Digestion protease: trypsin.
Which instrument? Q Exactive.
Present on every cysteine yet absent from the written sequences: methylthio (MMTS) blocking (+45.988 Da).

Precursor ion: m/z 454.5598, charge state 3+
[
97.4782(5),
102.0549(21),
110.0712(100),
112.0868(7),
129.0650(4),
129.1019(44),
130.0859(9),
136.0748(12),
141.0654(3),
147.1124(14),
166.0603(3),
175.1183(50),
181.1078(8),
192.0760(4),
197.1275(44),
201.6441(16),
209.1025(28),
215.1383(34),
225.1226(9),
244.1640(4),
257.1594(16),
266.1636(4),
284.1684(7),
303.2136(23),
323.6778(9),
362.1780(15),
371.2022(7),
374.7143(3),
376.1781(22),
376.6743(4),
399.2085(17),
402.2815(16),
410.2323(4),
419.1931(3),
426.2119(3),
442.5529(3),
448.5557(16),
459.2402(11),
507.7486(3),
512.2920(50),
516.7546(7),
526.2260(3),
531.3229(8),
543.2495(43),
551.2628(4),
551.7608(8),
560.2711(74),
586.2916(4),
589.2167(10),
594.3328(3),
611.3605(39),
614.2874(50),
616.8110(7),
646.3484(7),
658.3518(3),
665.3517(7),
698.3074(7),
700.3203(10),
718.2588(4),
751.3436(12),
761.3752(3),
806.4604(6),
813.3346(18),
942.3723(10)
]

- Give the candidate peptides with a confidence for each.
  ELSDRDDEVKR
Confidence: 99%
Alternatives: n/a

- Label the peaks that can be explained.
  {"102.0549": "a1", "112.0868": "immonium R-NH3", "175.1183": "y1", "201.6441": "y3^2", "215.1383": "a2", "225.1226": "b2-H2O", "257.1594": "y4-H2O^2", "266.1636": "y4^2", "303.2136": "y2", "323.6778": "y5^2", "402.2815": "y3", "448.5557": "precursor-H2O^3", "459.2402": "y7^2", "507.7486": "y8-H2O^2", "516.7546": "y8^2", "531.3229": "y4", "551.2628": "y9-H2O^2", "551.7608": "y9-NH3^2", "560.2711": "y9^2", "616.8110": "y10^2", "646.3484": "y5", "698.3074": "b6-H2O", "761.3752": "y6", "813.3346": "b7-H2O", "942.3723": "b8-H2O"}

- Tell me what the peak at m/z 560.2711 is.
  The peak at m/z 560.2711 comes from y9^2, that is, the last 9 residues (SDRDDEVKR), charge 2+.

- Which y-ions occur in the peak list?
  y1, y2, y3, y4, y5, y6, y7, y8, y9 and y10.

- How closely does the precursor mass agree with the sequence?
  A theoretical m/z of 454.5600 puts the error at -0.5 ppm.

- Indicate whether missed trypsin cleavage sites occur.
  The enzyme failed to cut after R5 and K10, giving a count of 2.